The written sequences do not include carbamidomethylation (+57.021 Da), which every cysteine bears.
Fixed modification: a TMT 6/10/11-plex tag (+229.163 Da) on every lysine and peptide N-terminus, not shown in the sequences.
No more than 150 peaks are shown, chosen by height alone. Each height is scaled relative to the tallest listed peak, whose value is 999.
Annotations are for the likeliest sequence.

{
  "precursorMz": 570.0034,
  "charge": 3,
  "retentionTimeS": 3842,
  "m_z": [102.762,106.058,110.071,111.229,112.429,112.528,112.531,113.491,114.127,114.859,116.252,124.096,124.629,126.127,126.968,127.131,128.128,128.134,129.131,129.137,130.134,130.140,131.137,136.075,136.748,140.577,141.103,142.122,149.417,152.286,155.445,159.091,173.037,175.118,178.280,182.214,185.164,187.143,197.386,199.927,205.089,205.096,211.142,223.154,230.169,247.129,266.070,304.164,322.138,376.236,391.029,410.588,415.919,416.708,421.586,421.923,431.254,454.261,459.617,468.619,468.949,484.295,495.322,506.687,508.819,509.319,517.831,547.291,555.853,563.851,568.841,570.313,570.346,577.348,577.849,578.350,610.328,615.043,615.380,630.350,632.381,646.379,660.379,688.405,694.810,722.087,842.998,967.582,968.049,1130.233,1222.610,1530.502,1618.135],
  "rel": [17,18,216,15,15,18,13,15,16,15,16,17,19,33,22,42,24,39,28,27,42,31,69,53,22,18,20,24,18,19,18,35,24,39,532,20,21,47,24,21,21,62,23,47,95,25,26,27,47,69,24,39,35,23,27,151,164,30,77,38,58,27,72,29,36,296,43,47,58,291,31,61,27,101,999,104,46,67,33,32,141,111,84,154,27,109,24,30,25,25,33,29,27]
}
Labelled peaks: {"577.849": "b6++", "509.319": "b5++", "110.071": "Imm-H", "632.381": "a4", "646.379": "b7++", "578.350": "b6++ iso1", "230.169": "intact tag", "660.379": "b4", "131.137": "tag reporter", "205.096": "y1", "547.291": "b3", "127.131": "tag reporter", "130.134": "tag reporter", "128.134": "tag reporter", "159.091": "Imm-W", "126.127": "tag reporter", "130.140": "tag reporter", "129.131": "tag reporter", "304.164": "y2", "129.137": "tag reporter", "128.128": "tag reporter"}
Interpretation: STEIKHHIVW
Conf.: very strong, 99%
Elemental formula: C74[13C]8H128N18[15N]2O19; Calculated mass: 1706.9874 Da; Share of listed intensity explained: 42%; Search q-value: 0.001; Protein: Complement C3 (C3, A0A8C0NYP3); Protein positions: 1354-1363; Observed mass: 1706.988 Da; Cleavage: one end was not made by the enzyme

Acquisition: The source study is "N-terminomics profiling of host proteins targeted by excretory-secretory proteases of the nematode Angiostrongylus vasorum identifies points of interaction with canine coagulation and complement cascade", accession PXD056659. The study's record names Canis lupus familiaris and Angiostrongylus vasorum. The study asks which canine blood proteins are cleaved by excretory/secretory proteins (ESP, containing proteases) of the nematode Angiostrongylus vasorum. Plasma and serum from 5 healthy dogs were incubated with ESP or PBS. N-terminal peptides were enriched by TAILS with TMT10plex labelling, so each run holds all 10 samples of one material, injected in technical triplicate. The digesting enzyme was trypsin. The mass spectrometer used was Orbitrap Fusion Lumos, with HCD as the fragmentation method.